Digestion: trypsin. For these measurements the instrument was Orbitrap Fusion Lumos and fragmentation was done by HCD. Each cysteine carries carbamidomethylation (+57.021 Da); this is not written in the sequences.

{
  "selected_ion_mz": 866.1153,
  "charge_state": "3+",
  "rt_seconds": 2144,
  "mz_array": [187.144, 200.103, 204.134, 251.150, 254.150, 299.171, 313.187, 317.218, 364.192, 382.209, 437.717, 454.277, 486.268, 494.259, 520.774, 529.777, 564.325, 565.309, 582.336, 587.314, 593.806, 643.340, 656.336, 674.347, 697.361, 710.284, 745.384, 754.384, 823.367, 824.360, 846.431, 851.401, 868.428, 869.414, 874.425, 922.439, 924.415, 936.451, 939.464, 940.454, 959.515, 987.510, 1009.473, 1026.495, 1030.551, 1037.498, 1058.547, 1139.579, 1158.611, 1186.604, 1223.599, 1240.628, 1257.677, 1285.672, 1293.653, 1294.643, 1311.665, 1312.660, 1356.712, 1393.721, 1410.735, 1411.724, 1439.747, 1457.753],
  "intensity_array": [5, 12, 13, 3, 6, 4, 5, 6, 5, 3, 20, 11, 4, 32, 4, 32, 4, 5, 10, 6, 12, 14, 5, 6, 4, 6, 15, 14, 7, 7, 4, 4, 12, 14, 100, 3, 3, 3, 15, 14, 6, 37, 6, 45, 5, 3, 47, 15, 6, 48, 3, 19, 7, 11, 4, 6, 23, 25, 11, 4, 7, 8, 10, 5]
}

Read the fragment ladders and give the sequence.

The precursor at m/z 866.1153, charge 3+, has a neutral mass of 2595.324 Da.

With water plus a proton (19.018) as the starting point, the y ladder from the C-terminus reads:
y2 204.134: +185.116 = a gap that could be G + K
y3 317.218: +113.084 = L/I
y4 454.277: +137.059 = H
y5 582.336: +128.059 = Q
y6 697.361: +115.025 = D
y7 754.384: +57.023 = G
y8 868.428: +114.044 = N
y9 939.464: +71.036 = A
y10 1026.495: +87.031 = S
y11 1139.579: +113.084 = L/I
y12 1240.628: +101.049 = T
y13 1311.665: +71.037 = A
y14 1410.735: +99.070 = V
From the final y ion to the full peptide (MH+): 1185.60 = a gap of unknown composition

The b ladder begins at 1.007 (a proton) and is read from the N-terminus:
b ion 486.268: +485.261 = a gap of unknown composition
b ion 587.314: +101.046 = T
b ion 674.347: +87.033 = S
b ion 745.384: +71.037 = A
b ion 874.425: +129.041 = E
b ion 987.510: +113.085 = L/I
b ion 1058.547: +71.037 = A
b ion 1186.604: +128.057 = Q
b ion 1285.672: +99.068 = V
b ion 1356.712: +71.040 = A
b ion 1457.753: +101.041 = T

From these steps alone: (485.261 Da)TSAELAQVATLSANGDQHL(185.116 Da). L = Leu or Ile.

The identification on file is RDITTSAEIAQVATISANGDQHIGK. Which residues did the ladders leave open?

485.261 Da is RDIT, whose residues add up to 485.260.
185.116 Da is GK, whose residues add up to 185.116.
Whole peptide: calculated 2595.325 Da, measured 2595.324.

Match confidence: 0.99
Fragment assignments: 204.134 y2, 317.218 y3, 454.277 y4, 582.336 y5, 697.361 y6, 754.384 y7, 868.428 y8, 939.464 y9, 1026.495 y10, 1139.579 y11, 1240.628 y12, 1311.665 y13, 656.336 y13++, 1410.735 y14, 486.268 b4, 587.314 b5, 674.347 b6, 745.384 b7, 874.425 b8, 437.717 b8++, 987.510 b9, 494.259 b9++, 1058.547 b10, 529.777 b10++, 1186.604 b11, 593.806 b11++, 1285.672 b12, 643.340 b12++, 1356.712 b13, 1457.753 b14, 565.309 y5-NH3, 851.401 y8-NH3, 922.439 y9-NH3, 1009.473 y10-NH3, 1223.599 y12-NH3, 1293.653 y13-H2O, 1294.643 y13-NH3, 364.192 b7-H2O++, 520.774 b10-H2O++, 1439.747 b14-H2O, 846.431 a8, 959.515 a9, 1030.551 a10, 1158.611 a11, 1257.677 a12, 200.103 AQ internal, 251.150 HI internal, 299.171 AQV internal, 313.187 IAQ internal, 1312.660 y13 isotope